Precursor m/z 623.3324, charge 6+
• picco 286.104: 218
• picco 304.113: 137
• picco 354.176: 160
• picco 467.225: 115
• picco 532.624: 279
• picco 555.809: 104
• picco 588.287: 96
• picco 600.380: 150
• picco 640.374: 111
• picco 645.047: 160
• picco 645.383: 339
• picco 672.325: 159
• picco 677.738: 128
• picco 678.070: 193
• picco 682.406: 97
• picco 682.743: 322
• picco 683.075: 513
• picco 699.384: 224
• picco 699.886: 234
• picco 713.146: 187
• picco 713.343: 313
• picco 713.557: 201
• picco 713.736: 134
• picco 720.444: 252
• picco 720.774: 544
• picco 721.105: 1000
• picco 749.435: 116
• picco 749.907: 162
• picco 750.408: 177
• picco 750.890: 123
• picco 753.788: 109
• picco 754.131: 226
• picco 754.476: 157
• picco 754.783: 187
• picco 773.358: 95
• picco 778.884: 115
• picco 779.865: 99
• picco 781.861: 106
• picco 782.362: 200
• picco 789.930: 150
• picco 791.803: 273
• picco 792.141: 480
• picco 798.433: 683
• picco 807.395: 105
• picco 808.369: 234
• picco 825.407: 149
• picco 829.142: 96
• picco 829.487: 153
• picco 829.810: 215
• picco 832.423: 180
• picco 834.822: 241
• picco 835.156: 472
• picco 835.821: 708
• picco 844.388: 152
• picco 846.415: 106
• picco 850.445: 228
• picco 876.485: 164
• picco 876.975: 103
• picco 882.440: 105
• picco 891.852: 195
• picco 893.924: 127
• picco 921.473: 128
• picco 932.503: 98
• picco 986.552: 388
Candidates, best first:
- LEGEFKQPIAVSSMPQQIGVPTSSLTQVVHSAGRR, 0.60
Assignments: 798.433 [y15^2+] | 532.624 [y15^3+] | 699.886 [y13^2+ 13C] | 699.384 [y13^2+] | 832.423 [b7] | 750.408 [y14^2+ 13C] | 876.485 [y17^2+] | 749.907 [y14^2+] | 555.809 [y10^2+]
Probably co-isolated: HSLEISSALNM(+15.99)FNIAPHGPDISK/4 at m/z 624.32, with 467.225 [b4] | 825.407 [b8] | 850.445 [y8] | 921.473 [y9]

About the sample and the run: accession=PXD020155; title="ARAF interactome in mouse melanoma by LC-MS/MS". The sample derives from Mus musculus. Sample conditions: strain: NRAS-mutated mouse melanoma cells; material: cultured melanoma cells; medium: HAM F-12 with 10% fetal bovine serum; extract: anti-ARAF immunoprecipitation, on-bead tryptic digest. Peptides were produced with trypsin as the protease. Mass spectrometer: Q Exactive HF-X. Fragmentation method: HCD.